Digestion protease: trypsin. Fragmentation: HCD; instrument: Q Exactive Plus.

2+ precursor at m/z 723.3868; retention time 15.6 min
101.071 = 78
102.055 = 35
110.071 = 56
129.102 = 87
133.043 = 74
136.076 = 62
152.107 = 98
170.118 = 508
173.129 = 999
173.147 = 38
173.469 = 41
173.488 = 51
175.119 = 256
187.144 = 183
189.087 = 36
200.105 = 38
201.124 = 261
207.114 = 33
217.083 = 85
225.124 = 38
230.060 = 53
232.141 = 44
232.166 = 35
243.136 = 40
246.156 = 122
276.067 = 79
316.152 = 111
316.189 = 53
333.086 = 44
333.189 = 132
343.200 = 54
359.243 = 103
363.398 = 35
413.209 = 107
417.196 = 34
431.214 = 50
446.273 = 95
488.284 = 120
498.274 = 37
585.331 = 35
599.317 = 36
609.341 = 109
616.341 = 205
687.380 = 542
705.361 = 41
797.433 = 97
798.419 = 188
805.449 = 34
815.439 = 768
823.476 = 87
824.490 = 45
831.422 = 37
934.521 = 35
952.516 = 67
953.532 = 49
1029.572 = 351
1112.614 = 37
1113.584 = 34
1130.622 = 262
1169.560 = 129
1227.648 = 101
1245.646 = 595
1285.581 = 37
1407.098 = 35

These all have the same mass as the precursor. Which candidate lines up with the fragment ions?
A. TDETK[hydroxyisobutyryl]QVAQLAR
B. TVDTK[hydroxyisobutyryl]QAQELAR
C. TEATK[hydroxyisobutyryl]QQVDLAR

TVDTK[hydroxyisobutyryl]QAQELAR, labeled B. A count of matched b and y ions gives 4 for A, 13 for B and 3 for C.

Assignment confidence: fairly high, 90%
Ions assigned: 101.071 is immonium Q | 102.055 is immonium E | 173.129 is a2 | 175.119 is y1 | 189.087 is DT-CO internal | 200.105 is QA internal | 201.124 is b2 | 217.083 is DT internal | 225.124 is EL-H2O internal | 243.136 is EL internal | 246.156 is y2 | 316.152 is b3 | 316.189 is TK[hydroxyisobutyryl] internal | 343.200 is K[hydroxyisobutyryl]Q internal | 359.243 is y3 | 417.196 is b4 | 431.214 is DTK[hydroxyisobutyryl] internal | 488.284 is y4 | 599.317 is y5-NH3 | 616.341 is y5 | 687.380 is y6 | 797.433 is y7-H2O | 798.419 is y7-NH3 | 815.439 is y7 | 1029.572 is y8 | 1112.614 is y9-H2O | 1113.584 is y9-NH3 | 1130.622 is y9 | 1245.646 is y10